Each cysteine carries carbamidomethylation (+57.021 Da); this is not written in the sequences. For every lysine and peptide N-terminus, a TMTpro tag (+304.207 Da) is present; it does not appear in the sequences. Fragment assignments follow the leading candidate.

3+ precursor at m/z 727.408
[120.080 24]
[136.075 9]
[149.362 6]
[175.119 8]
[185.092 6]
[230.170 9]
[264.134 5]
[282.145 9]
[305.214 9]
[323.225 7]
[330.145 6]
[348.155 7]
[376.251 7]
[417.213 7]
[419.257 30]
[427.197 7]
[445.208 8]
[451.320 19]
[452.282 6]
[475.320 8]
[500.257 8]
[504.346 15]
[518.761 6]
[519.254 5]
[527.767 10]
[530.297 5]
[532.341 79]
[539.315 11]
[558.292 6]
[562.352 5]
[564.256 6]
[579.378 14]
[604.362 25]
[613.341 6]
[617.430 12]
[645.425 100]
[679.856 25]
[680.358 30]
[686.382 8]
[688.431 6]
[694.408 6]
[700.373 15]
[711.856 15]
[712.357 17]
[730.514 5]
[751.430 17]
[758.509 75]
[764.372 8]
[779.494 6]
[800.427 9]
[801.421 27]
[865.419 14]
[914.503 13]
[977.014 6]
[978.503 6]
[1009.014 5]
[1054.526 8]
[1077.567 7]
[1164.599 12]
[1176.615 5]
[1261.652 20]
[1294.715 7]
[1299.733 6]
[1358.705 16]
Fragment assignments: y(1) +R (175.119); y(4) +NQM[Oxidation] (564.256); y(6) +SI (764.372); y(7) +T (865.419); y(8) +L (978.503); y(12)(2+) (711.856); b(1) +N (419.257); b(2) +L (532.341); b(3) +I (645.425); b(4) +I (758.509); y(4)-CH4SO (500.257); y(5)-CH4SO (613.341); y(6)-CH4SO (700.373); y(7)-CH4SO (801.421); y(8)-CH4SO (914.503); y(9)-CH4SO (1077.567); y(10)-CH4SO (1164.599); y(11)-CH4SO (1261.652); y(12)-CH4SO (1358.705); y(12)-CH4SO(2+) (679.856); a(2) (504.346); a(3) (617.430); a(4) (730.514); PS internal (185.092); PPS-H2O internal (264.134); PPS internal (282.145); PSY-H2O internal (330.145); PSY internal (348.155); PPSY internal (445.208); PPSYL internal (558.292); immonium Y (136.075); whole tag (305.214); y(12)-CH4SO(2+) 13C (680.358); y(12)(2+) 13C (712.357)
Top hit: NLIIPPSYLTSINQM[Oxidation]R
How sure: high
Next best: none close
Mods: oxidation on M15
Theoretical neutral mass: 2179.1996 Da
Measured neutral mass: 2179.202 Da

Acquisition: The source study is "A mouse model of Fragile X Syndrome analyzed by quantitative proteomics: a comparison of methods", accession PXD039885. Taxonomy: Mus musculus. Peptides were produced with trypsin as the protease. Fragment spectra were generated by HCD and measured on Orbitrap Eclipse.